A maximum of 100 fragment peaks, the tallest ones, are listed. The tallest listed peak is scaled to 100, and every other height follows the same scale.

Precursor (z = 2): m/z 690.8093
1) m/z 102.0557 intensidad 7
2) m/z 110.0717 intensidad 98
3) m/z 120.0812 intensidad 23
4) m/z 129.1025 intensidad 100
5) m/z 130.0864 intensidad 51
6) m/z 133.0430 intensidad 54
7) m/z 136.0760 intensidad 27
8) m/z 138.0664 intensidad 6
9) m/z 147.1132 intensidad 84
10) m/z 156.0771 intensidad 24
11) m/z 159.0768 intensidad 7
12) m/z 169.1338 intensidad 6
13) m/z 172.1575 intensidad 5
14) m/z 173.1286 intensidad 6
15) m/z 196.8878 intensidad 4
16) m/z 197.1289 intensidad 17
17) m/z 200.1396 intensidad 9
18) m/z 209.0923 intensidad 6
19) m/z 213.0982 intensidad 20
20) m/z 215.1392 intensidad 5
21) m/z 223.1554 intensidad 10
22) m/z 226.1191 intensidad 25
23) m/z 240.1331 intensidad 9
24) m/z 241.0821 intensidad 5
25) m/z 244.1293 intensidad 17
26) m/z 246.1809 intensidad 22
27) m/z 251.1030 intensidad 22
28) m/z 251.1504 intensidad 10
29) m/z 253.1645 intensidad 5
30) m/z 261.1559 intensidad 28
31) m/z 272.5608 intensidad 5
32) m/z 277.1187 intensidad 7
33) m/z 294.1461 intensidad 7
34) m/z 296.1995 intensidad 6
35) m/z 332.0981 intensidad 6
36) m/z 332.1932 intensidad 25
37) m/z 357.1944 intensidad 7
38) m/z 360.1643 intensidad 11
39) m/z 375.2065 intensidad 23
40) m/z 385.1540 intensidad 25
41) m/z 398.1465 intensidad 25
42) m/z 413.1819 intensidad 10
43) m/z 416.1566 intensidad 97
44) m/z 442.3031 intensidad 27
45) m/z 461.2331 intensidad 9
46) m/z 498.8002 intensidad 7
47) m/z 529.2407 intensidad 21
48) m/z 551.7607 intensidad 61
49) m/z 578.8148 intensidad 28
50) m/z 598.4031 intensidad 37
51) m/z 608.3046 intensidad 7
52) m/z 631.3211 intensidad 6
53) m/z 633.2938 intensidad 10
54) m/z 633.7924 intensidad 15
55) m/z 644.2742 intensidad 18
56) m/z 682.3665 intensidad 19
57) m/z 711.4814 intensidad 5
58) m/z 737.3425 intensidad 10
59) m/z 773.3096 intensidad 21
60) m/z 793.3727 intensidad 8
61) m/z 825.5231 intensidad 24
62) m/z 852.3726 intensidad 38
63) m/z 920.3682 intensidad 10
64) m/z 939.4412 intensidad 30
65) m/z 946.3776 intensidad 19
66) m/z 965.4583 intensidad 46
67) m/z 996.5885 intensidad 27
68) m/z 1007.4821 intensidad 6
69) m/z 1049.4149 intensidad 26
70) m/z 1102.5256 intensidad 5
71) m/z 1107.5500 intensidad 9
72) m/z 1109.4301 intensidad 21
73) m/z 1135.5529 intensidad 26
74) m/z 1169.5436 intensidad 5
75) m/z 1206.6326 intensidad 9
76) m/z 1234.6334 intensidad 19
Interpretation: DYHLDEFEANK (prob. 0.99)
Molecular formula: C61H85N15O22
Monoisotopic mass: 1379.5994 Da
Precursor mass error: +3.4 ppm
Bond coverage: 10 of 10
Protein's organism: Mus musculus
Measured neutral mass: 1379.604 Da
Assigned peaks: y1 at 147.1132; y2 at 261.1559; y3 at 332.1932; y4 at 461.2331; y5 at 608.3046; y6 at 737.3425; y7 at 852.3726; y8 at 965.4583; y9 at 1102.5256; y9++ at 551.7607; y10++ at 633.2938; b3 at 416.1566; b4 at 529.2407; b5 at 644.2742; b6 at 773.3096; b8 at 1049.4149; y1-H2O at 129.1025; y1-NH3 at 130.0864; y2-NH3 at 244.1293; b3-H2O at 398.1465; a2 at 251.1030; int. HL-CO at 223.1554; int. HL at 251.1504; int. EF at 277.1187; Imm-E at 102.0557; Imm-H at 110.0717; Imm-F at 120.0812; Imm-Y at 136.0760

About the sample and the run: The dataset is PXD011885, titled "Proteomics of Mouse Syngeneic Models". Sample: Mus musculus. Conditions of this sample: strain: LLCsr; tumor type: lung cancer; extract: membrane-enriched fraction. The protein sample was treated with trypsin for digestion. The peptide ions were fragmented by HCD; the mass spectrometer was Q Exactive.